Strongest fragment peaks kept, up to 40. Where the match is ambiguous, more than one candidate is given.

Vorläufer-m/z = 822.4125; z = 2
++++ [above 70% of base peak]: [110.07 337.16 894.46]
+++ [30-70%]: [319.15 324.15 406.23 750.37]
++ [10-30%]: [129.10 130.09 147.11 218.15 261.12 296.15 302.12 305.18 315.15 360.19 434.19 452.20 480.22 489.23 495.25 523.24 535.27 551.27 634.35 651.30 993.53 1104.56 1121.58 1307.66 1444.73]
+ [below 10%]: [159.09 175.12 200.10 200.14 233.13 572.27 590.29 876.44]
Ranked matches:
- AQHWQVPYVETSAK [99%]
Modifications: none | Formula: C75H110N20O22 | Explained intensity: 93% | Measured neutral mass: 1642.810 Da | Residues the ladder does not order: A1-Q2, P7-V9
What each peak is: y8 894.46 | immonium H 110.07 | b3 337.16 | b3-H2O 319.15 | internal HW 324.15 | b6 750.37 | y4 406.23 | b5 651.30 | y9 993.53 | y1 147.11 | internal HW-CO 296.15 | y11 1307.66 | y1-H2O 129.10 | y5 535.27 | internal PY 261.12 | internal PYVE 489.23 | y10 1121.58 | b4 523.24 | y3 305.18 | internal QHW 452.20 | internal VPY 360.19 | y12 1444.73 | y10-NH3 1104.56 | y2 218.15 | a4 495.25 | internal HWQV 551.27 | y1-NH3 130.09 | internal WQ 315.15 | internal PY-CO 233.13 | y8-H2O 876.44 | y2-H2O 200.14 | immonium W 159.09 | internal PYVET 590.29 | b2 200.10

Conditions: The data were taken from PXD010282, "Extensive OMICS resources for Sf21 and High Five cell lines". The study covers Spodoptera frugiperda and Trichoplusia ni. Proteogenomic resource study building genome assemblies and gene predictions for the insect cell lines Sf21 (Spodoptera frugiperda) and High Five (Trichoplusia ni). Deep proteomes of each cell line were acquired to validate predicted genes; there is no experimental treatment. Recorded for this sample: strain: Sf21; material: cells; extract: tryptic peptides, high pH reversed-phase prefractionated; method: MaxQuant Andromeda peak list, HCD FTMS. The peptides result from digestion with trypsin. Where isotope peaks gave a fragment's charge, it was converted to its singly charged m/z.